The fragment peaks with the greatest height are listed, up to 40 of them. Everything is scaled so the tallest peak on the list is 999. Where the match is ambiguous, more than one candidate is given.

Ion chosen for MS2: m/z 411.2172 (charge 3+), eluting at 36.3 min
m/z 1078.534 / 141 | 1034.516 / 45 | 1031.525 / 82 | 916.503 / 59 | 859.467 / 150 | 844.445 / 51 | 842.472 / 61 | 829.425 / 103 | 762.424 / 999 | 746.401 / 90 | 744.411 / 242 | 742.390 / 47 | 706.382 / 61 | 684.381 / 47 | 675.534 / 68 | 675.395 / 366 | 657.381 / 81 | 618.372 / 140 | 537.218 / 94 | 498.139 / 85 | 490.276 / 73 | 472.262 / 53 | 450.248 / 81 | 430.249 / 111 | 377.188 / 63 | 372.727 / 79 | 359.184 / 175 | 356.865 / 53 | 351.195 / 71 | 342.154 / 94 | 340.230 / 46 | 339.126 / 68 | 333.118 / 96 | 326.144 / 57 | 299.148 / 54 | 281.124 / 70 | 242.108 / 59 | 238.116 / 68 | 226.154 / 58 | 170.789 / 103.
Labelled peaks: {"y_6": 762.424, "y_5": 675.395, "y_6-H2O": 744.411, "y_2-H2O": 359.184, "y_7": 859.467, "y_4": 618.372, "y_7++": 430.249, "y_9": 1031.525, "y_8-NH3++": 450.248, "y_3": 490.276, "y_2": 377.188, "y_8": 916.503}
Candidate: TVDGPSGKLW[+15.9949]R - 75%; alternatively another sequence or form - 25%
Observed mass: 1230.630 Da

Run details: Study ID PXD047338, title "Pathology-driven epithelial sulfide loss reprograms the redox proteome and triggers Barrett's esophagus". The sample material stems from Homo sapiens. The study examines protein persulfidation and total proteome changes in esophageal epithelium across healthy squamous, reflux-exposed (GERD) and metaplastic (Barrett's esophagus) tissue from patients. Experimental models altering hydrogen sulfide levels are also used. Proteins were subjected to digestion with trypsin. The mass spectrometer used for acquisition was timsTOF Pro 2.